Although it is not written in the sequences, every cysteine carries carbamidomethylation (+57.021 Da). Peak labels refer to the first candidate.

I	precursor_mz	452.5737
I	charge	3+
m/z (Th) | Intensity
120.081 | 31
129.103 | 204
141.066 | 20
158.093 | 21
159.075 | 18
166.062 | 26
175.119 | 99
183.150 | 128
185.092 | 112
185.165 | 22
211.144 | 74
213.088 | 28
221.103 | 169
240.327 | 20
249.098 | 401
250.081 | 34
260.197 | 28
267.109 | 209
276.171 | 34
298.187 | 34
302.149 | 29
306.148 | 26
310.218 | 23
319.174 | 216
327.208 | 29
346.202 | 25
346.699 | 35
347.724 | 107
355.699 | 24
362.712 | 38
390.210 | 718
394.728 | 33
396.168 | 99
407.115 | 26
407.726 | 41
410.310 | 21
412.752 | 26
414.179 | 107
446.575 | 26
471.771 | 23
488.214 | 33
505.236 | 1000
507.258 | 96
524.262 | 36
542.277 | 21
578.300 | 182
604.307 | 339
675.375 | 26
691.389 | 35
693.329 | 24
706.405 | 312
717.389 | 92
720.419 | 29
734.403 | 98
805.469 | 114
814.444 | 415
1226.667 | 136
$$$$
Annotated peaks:
175.119	y1
319.174	y3
390.210	y4
505.236	y5
604.307	y6
717.389	y7
814.444	y8
407.726	y8 2+
471.771	y9 2+
1226.667	y11
267.109	b2
414.179	b3
542.277	b4
158.093	y1-NH3
302.149	y3-NH3
488.214	y5-NH3
249.098	b2-H2O
396.168	b3-H2O
524.262	b4-H2O
734.403	b6-H2O
446.575	p-H2O 3+
183.150	int PL-CO
211.144	int PL
276.171	int FK
120.081	imm(F)
Match: EHFKPLVDAGSR (confidence 99%)
Precursor error: -0.1 ppm
Intensity explained: 69%
Bonds covered: 10 of 11
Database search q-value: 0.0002
Observed mass: 1354.699 Da
Order not shown by the fragments: G10-S11

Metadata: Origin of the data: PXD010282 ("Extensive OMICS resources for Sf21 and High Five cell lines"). Species in the dataset: Spodoptera frugiperda and Trichoplusia ni. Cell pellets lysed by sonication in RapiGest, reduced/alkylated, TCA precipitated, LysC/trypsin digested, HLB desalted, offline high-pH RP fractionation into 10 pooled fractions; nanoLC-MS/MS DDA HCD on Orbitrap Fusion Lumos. Sample conditions: strain: High Five; material: cells; extract: tryptic peptides, high pH reversed-phase prefractionated; method: MaxQuant Andromeda peak list, HCD FTMS. Protease: trypsin. These are deconvoluted peaks, so an ion of higher charge, the precursor included, can appear at its 1+ m/z.